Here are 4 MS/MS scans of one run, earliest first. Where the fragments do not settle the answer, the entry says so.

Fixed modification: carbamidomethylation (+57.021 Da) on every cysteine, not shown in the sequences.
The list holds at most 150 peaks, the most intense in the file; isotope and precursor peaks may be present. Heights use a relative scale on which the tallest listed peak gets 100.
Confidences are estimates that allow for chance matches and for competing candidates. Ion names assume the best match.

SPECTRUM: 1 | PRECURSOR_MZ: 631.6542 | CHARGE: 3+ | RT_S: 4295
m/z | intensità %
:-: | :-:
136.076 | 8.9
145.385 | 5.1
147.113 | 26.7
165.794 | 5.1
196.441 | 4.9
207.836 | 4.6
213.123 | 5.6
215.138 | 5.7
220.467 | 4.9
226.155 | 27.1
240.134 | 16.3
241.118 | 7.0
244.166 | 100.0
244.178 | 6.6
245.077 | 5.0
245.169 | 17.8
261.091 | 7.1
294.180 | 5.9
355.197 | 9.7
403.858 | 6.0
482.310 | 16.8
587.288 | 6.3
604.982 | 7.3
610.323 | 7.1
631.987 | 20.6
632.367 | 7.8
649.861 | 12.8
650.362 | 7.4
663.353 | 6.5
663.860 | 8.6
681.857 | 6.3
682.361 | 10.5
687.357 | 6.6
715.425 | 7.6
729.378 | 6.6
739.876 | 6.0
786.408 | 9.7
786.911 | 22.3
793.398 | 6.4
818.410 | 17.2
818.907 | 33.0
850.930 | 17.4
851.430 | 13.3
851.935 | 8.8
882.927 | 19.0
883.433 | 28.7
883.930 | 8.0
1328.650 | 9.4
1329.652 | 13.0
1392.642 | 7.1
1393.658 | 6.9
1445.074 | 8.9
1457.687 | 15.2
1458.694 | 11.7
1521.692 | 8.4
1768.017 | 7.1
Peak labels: 147.113 (y1), 226.155 (y2-H2O), 240.134 (b2-H2O), 241.118 (b2-NH3), 244.166 (y2), 245.169 (y2 13C), 355.197 (y3-H2O), 587.288 (y5-CH4SO), 610.323 (parent-CH4SO+++), 649.861 (y11-CH4SO++), 650.362 (y11-CH4SO++ 13C), 681.857 (y11++), 687.357 (b12++), 786.408 (y14-CH4SO++), 818.410 (y14++), 818.907 (y14++ 13C), 850.930 (y15-CH4SO++), 851.430 (y15-CH4SO++ 13C), 851.935 (y15-CH4SO++ 13C2), 882.927 (y15++), 883.433 (y15++ 13C), 883.930 (y15++ 13C2)
Candidates, best first:
1) KEASDLLRSELMM[Oxidation]EPK: moderate
2) KEASDLLRSELM[Oxidation]MEPK: very weak
Protein match: EF-hand domain-containing protein (A0A671W847) | Taxon: Sparus aurata

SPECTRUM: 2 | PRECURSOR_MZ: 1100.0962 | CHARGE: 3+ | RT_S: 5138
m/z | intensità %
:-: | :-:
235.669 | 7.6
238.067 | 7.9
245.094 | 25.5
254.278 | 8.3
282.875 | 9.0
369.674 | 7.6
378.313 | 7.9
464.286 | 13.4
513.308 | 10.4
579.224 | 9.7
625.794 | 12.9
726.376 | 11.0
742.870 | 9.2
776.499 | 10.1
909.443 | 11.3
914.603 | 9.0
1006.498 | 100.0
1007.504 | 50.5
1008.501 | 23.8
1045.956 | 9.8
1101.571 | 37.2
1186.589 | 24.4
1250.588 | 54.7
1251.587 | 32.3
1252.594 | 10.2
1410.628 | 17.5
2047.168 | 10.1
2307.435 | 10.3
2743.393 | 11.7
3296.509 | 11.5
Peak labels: 245.094 (int(PM[Oxidation])), 464.286 (y4), 625.794 (y11++), 909.443 (y8), 1006.498 (y9), 1007.504 (y9 13C), 1008.501 (y9 13C2), 1186.589 (y11-CH4SO), 1250.588 (y11), 1251.587 (y11 13C), 1252.594 (y11 13C2), 1410.628 (y12)
Candidates, best first:
1) TDGCCSTQSCECNTNLCPM[Oxidation]PPTCSLGFK: weak

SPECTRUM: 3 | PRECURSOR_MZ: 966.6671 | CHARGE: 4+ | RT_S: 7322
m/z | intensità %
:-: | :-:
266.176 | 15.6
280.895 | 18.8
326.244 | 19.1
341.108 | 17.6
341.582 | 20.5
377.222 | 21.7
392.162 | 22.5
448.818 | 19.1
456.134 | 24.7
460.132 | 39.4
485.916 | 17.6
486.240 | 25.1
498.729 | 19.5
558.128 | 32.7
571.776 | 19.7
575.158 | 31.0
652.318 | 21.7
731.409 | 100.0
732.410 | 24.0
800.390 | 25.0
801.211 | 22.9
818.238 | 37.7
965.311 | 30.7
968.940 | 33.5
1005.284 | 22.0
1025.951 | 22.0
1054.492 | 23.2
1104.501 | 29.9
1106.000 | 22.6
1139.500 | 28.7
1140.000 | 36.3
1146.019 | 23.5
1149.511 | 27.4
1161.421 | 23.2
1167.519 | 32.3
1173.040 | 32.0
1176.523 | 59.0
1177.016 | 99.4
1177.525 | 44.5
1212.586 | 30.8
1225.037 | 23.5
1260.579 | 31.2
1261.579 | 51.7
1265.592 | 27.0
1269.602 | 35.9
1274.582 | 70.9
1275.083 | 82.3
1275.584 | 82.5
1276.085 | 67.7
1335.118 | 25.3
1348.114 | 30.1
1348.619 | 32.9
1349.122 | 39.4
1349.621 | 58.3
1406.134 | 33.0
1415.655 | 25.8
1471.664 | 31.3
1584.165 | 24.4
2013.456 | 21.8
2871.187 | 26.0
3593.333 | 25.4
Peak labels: 460.132 (int(DNDD)), 652.318 (b6), 1104.501 (b25++), 1139.500 (b26-NH3++), 1140.000 (b26-NH3++ 13C), 1167.519 (b27-H2O++), 1176.523 (b27++), 1177.016 (b27++ 13C), 1177.525 (b27++ 13C2), 1212.586 (b12), 1225.037 (b28++), 1265.592 (b29-H2O++), 1269.602 (b13), 1274.582 (b29++), 1275.083 (b29++ 13C), 1275.584 (b29++ 13C2), 1276.085 (b29++ 13C3), 1348.114 (b30++), 1348.619 (b30++ 13C), 1349.122 (b30++ 13C2), 1349.621 (b30++ 13C3)
Candidates, best first:
1) GFGSFRFPSSAAGGSGPSHGSGGTGSGPVFNEDNDDDLYG: weak

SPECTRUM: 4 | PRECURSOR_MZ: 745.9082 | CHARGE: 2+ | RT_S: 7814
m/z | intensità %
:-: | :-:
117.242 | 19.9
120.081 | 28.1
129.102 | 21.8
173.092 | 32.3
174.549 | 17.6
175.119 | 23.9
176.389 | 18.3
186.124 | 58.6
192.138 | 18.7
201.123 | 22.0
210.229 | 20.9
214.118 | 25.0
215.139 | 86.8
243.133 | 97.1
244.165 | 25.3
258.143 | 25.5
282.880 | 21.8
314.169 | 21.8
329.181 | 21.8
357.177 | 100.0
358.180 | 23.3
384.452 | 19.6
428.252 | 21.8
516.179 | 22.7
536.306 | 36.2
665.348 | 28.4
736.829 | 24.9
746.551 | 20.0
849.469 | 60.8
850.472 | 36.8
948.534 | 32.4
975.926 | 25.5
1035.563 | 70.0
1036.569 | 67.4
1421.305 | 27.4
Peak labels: 120.081 (Imm-F), 129.102 (y1-H2O), 186.124 (int(NV-CO)), 214.118 (int(NV)), 215.139 (a2), 243.133 (b2), 258.143 (y2-H2O), 314.169 (int(ALE)), 329.181 (a3), 357.177 (b3), 358.180 (b3 13C), 536.306 (y4), 665.348 (y5), 849.469 (y7), 850.472 (y7 13C), 948.534 (y8), 1035.563 (y9), 1036.569 (y9 13C)
Candidates, best first:
1) LENVSVALEFLEK: very strong
Molecular formula: C68H111N15O22 | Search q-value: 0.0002 | Protein match: Filamin B (FLNB, A0A671XTP3) | Taxon: Sparus aurata

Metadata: Sample species: Sparus aurata. The digest was prepared with trypsin. Source instrument: Q Exactive.